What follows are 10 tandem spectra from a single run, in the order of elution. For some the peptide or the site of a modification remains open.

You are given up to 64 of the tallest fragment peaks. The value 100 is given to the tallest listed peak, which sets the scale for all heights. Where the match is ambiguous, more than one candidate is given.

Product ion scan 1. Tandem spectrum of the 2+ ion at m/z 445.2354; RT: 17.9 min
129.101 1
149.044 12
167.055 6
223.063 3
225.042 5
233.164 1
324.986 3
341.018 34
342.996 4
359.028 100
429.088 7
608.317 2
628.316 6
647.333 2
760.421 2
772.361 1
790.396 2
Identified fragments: 129.101 -> y1-H2O+, 790.396 -> y7+
Plausible peptides:
- VNDAELTK, 0.60
- other, 0.40
Observed mass: 888.456 Da

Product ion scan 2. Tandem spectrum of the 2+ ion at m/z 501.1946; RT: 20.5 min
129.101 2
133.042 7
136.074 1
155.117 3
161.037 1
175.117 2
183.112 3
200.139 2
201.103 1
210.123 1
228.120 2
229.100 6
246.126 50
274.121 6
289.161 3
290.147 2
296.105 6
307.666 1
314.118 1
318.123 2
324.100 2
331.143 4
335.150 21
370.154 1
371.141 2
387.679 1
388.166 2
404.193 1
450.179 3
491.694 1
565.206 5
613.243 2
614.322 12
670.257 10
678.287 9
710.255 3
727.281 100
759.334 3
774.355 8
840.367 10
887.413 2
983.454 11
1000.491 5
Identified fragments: 133.042 -> a1+, 136.074 -> immonium Y, 175.117 -> y1+, 290.147 -> y2+, 296.105 -> a2+, 324.100 -> b2+, 565.206 -> y4+, 678.287 -> y5+
Plausible peptides:
- C(cam)YIC(cam)DDR, 0.40
- other, 0.60
Observed mass: 1000.375 Da

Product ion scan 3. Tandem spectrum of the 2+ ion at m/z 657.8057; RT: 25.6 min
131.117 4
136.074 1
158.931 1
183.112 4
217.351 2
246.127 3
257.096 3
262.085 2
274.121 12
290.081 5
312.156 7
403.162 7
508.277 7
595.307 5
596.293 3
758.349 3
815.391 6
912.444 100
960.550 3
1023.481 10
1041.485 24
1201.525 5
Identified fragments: 136.074 -> immonium Y, 246.127 -> a2+, 262.085 -> internal C(cam)E-CO, 274.121 -> b2+, 290.081 -> internal C(cam)E, 403.162 -> b3+, 912.444 -> y7+, 1023.481 -> y8-H2O+, 1041.485 -> y8+, 1201.525 -> y9+
Plausible peptides:
- IC(cam)EKMDDYLK, 0.60
- other, 0.40
Observed mass: 1313.597 Da

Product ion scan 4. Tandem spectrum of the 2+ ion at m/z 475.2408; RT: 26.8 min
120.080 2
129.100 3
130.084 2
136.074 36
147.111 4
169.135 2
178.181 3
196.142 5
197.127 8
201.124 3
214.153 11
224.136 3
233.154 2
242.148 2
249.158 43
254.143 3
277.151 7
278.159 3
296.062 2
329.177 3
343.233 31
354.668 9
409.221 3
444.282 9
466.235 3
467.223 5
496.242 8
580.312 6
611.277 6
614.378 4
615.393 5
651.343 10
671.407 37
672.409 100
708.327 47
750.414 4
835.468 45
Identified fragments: 120.080 -> immonium F, 214.153 -> a2+, 224.136 -> b2-H2O+, 242.148 -> b2+, 354.668 -> y6++, 409.221 -> y3+, 466.235 -> prec-H2O++, 496.242 -> y4+, 611.277 -> y5+, 708.327 -> y6+
Plausible peptides:
- QLPDSSFR, 0.75
- other, 0.25
Observed mass: 948.467 Da

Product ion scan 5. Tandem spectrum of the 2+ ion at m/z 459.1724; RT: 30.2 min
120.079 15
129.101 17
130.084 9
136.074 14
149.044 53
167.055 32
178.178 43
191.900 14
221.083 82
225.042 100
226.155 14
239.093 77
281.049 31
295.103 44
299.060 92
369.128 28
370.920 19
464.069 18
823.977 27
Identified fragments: nothing assigned
Plausible peptides: unassigned
Observed mass: 916.330 Da

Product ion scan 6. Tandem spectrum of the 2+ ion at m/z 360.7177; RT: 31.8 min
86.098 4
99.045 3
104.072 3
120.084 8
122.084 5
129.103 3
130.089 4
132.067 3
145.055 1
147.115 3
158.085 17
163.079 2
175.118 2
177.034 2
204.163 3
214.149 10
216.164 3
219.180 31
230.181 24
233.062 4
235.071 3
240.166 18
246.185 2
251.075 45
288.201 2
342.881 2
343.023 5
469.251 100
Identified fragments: nothing assigned
Plausible peptides: unknown
Observed mass: 719.421 Da

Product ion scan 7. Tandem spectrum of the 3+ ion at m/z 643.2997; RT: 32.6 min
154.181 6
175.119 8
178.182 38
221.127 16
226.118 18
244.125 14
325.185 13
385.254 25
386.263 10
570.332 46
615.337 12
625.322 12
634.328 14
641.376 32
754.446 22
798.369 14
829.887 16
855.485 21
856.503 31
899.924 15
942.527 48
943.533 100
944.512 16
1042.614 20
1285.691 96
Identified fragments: nothing assigned
Plausible peptides: no confident match
Observed mass: 1926.877 Da

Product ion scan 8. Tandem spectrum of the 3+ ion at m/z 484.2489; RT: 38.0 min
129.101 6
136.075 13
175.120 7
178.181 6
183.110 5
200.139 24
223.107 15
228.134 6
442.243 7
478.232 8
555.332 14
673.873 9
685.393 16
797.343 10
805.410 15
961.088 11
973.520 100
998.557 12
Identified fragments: 129.101 -> y1-H2O+, 136.075 -> immonium Y, 200.139 -> a2+, 228.134 -> b2+, 442.243 -> y4+, 478.232 -> b4+, 555.332 -> y5+, 805.410 -> y7+, 973.520 -> y9+
Plausible peptides:
- NLSYPASYLSAHK, 0.90
Elemental formula: C66H99N17O20
Mass error: -0.2 ppm
Backbone bonds with an ion: 5 of 12
Observed mass: 1449.725 Da
Residues the ladder does not order: N1-L2, S3-Y4, P5-A6, S7-Y8, S10-K13

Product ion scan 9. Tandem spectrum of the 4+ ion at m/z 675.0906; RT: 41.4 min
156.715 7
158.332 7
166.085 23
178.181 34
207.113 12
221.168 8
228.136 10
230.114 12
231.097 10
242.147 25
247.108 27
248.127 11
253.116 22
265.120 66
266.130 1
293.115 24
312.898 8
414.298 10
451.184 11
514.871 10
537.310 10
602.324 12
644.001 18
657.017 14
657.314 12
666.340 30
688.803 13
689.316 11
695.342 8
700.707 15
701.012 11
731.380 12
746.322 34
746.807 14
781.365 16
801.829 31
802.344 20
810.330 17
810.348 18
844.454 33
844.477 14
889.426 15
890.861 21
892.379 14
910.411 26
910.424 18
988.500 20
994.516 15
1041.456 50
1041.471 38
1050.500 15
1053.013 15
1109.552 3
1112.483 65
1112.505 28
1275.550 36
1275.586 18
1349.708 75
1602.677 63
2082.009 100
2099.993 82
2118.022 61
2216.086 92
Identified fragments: nothing assigned
Plausible peptides: unidentified
Observed mass: 2696.333 Da

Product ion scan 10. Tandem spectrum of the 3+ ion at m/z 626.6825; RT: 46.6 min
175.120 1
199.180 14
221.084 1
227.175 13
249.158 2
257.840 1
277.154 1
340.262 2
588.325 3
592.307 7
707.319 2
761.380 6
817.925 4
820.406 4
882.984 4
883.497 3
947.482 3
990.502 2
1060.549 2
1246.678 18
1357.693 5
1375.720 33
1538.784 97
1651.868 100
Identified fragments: nothing assigned
Plausible peptides: unknown
Observed mass: 1877.026 Da

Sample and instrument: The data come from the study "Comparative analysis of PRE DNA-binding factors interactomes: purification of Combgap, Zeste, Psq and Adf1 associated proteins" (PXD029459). The origin of the sample is Drosophila melanogaster. The sample: strain: S2 cells; material: nuclear extract; extract: immunoprecipitation eluate. Protease: trypsin. Data acquired on Orbitrap Fusion Lumos.